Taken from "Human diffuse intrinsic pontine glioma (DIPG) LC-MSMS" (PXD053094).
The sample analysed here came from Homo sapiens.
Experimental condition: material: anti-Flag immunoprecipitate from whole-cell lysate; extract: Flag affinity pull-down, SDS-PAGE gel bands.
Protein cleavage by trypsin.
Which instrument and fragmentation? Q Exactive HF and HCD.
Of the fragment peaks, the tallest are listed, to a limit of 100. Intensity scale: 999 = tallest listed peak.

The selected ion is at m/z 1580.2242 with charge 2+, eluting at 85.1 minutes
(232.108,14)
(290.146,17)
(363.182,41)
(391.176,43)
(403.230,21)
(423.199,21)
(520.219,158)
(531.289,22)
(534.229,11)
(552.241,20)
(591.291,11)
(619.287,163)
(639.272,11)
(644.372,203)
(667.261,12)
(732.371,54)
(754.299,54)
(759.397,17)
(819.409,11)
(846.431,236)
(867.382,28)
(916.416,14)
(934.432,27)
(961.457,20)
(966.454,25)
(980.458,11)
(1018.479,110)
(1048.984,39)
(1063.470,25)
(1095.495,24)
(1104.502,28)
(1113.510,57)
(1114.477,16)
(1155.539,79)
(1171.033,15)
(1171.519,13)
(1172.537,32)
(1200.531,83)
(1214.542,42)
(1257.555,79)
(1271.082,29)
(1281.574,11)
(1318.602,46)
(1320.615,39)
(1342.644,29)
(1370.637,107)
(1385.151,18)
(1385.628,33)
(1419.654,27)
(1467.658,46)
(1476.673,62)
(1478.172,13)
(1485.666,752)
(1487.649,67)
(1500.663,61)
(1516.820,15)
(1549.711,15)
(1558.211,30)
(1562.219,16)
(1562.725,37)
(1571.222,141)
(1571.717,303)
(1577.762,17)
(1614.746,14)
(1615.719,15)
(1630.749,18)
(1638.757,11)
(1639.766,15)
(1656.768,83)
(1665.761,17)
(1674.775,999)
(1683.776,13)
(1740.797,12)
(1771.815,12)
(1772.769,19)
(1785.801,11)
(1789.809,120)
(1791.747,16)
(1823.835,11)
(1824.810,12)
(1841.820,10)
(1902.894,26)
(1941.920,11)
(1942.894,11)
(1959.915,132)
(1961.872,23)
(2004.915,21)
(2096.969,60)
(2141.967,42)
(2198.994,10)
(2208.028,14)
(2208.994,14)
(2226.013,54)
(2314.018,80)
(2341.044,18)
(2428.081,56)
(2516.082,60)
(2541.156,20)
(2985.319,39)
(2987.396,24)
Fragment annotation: [(290.146, "y2 +DR"), (403.230, "y3 +L"), (531.289, "y4 +Q"), (644.372, "y5 +L"), (759.397, "y6 +D"), (846.431, "y7 +S"), (961.457, "y8 +D"), (1018.479, "y9 +G"), (1155.539, "y10 +H"), (1318.602, "y11 +Y"), (1419.654, "y12 +T"), (1476.673, "y13 +G"), (1674.775, "y15 +PT"), (1789.809, "y16 +D"), (1902.894, "y17 +I"), (1959.915, "y18 +G"), (980.458, "y18^2+"), (2096.969, "y19 +H"), (1048.984, "y19^2+"), (2226.013, "y20 +E"), (1113.510, "y20^2+"), (2341.044, "y21 +D"), (1171.033, "y21^2+"), (2428.081, "y22 +S"), (1214.542, "y22^2+"), (2541.156, "y23 +I"), (1271.082, "y23^2+"), (1320.615, "y24^2+ +V"), (1385.151, "y25^2+ +E"), (1478.172, "y26^2+ +W"), (391.176, "b2 +[Carbamidomethyl]-FW"), (520.219, "b3 +E"), (619.287, "b4 +V"), (732.371, "b5 +I"), (819.409, "b6 +S"), (934.432, "b7 +D"), (1063.470, "b8 +E"), (1200.531, "b9 +H"), (1257.555, "b10 +G"), (1370.637, "b11 +I"), (1485.666, "b12 +D"), (1683.776, "b14 +PT"), (1740.797, "b15 +G"), (1841.820, "b16 +T"), (2004.915, "b17 +Y"), (2141.967, "b18 +H"), (2198.994, "b19 +G"), (2314.018, "b20 +D"), (2516.082, "b22 +SD"), (2985.319, "b26"), (1656.768, "y15-H2O"), (1771.815, "y16-H2O"), (1772.769, "y16-NH3"), (1941.920, "y18-H2O"), (1942.894, "y18-NH3"), (2208.028, "y20-H2O"), (2208.994, "y20-NH3"), (1104.502, "y20-H2O^2+"), (916.416, "b7-H2O"), (1467.658, "b12-H2O"), (1665.761, "b14-H2O"), (1823.835, "b16-H2O"), (363.182, "a2"), (591.291, "a4"), (1172.537, "a9"), (1342.644, "a11"), (1571.222, "p-H2O^2+"), (1571.717, "p-NH3^2+"), (423.199, "HGID internal")]
First choice: [Carbamidomethyl]-FWEVISDEHGIDPTGTYHGDSDLQLDR
How sure: 0.85
Other contenders: n/a
Modified residues: carbamidomethylation on the N-terminus; Formula: C138H199N37O49; Theoretical neutral mass: 3158.4217 Da; Error: +3.8 ppm; Intensity explained: 88%; Bond coverage: 25 of 26; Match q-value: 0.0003; From protein: Tubulin beta chain (TUBB, P07437); Protein's organism: Homo sapiens; Observed mass: 3158.434 Da